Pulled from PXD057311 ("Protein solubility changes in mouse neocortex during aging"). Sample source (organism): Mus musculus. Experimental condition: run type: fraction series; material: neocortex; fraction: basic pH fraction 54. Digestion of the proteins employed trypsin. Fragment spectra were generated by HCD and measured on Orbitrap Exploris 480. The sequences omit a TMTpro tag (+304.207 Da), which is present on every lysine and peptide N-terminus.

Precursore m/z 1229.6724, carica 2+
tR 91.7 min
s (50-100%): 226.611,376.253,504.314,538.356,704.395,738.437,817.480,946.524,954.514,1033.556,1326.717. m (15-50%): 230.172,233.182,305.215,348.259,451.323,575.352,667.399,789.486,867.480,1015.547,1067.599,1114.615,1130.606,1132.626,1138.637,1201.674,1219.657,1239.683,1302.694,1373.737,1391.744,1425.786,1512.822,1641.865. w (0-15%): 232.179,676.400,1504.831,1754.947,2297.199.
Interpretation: AQAELESVSTALSEAESK
ID confidence: 0.99
Lower-ranked matches: none found
Mods: only the fixed ones
Molecular formula: C92[13C]14H178N22[15N]4O39
Calculated mass: 2457.3096 Da
Mass error: +8.4 ppm
Backbone bonds with an ion: 17 of 17
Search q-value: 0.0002
Taxon: Mus musculus
Neutral mass: 2457.330 Da
Order not fixed by the main ion series: none
Fragment assignments: b4 at 704.395, b6 at 946.524, y2 at 538.356, b5 at 817.480, b7 at 1033.556, y6 at 954.514, y4 at 738.437, y10 at 1326.717, b2 at 504.314, b1 at 376.253, y1 at 451.323, y7 at 1067.599, b3 at 575.352, b8-18 at 1114.615, y3 at 667.399, y5 at 867.480, b8 at 1132.626, y8 at 1138.637, y12 at 1512.822, b7-18 at 1015.547, intact tag at 305.215, b9 at 1219.657, y9 at 1239.683, b10-18 at 1302.694, b11-18 at 1373.737, a5 at 789.486, a1 at 348.259, y11 at 1425.786, b11 at 1391.744, y13 at 1641.865, b12 at 1504.831, a4 at 676.400, y14 at 1754.947